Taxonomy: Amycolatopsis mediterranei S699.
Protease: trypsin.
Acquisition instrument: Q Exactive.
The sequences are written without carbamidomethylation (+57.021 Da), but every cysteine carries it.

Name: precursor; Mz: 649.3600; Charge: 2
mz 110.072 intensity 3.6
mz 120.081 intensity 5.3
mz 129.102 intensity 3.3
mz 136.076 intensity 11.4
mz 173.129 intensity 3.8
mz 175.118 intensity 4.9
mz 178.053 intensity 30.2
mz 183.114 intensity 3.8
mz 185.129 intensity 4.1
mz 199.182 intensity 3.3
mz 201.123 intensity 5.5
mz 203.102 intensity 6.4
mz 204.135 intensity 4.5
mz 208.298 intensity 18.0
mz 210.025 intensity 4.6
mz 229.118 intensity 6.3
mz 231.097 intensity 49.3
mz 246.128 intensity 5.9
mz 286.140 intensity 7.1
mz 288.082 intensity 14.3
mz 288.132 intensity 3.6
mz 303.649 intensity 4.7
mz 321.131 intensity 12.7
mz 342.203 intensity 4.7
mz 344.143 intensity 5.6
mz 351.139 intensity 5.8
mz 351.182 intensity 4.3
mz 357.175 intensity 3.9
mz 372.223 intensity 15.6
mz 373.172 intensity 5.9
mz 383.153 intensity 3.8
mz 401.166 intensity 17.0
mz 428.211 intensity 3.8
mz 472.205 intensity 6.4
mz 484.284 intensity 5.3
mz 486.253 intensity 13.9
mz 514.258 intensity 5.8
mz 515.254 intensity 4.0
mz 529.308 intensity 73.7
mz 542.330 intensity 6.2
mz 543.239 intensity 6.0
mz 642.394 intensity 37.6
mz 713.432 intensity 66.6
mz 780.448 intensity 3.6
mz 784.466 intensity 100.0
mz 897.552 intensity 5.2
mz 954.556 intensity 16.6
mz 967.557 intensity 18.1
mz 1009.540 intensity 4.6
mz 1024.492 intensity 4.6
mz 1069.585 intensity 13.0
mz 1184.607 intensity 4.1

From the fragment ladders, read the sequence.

The precursor, m/z 649.3600 with charge state 2+, has neutral mass 1296.705 Da.

With water plus a proton (19.018) as the starting point, the y ladder from the C-terminus reads:
y1 175.118: +156.100 = R
y(n) 529.308: +354.190 = a gap that this step does not resolve
y(n) 642.394: +113.086 = L/I
y(n) 713.432: +71.038 = A
y(n) 784.466: +71.034 = A
y(n) 897.552: +113.086 = L/I
y(n) 954.556: +57.004 = G
y(n) 1069.585: +115.029 = D
y(n) 1184.607: +115.022 = D
Delta mass, final y ion to intact peptide (MH+): 113.11 = L/I

b ladder (N-terminus first), start = proton (1.007):
b2 229.118: +228.111 = maybe D + L/I, or E + V, or M + P; order not shown
b3 344.143: +115.025 = D
b4 401.166: +57.023 = G
b5 514.258: +113.092 = L/I

From these steps alone: LDDGLAAL[354.190 Da]R. Any L could be I.

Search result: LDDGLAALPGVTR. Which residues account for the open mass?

The gap of 354.190 is PGVT, calculated 354.190.
Peptide mass: 1296.704 Da (calculated).

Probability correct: 0.99
Labelled peaks: 175.12 = y1, 185.13 = int(LA), 201.12 = a2, 229.12 = b2, 286.14 = int(DGL), 288.08 = int(DDG), 344.14 = b3, 357.18 = int(DGLA), 373.17 = a4, 383.15 = b4-H2O, 401.17 = b4, 486.25 = a5, 514.26 = b5, 529.31 = y5, 642.39 = y6, 713.43 = y7, 784.47 = y8, 897.55 = y9, 954.56 = y10, 1069.59 = y11, 1184.61 = y12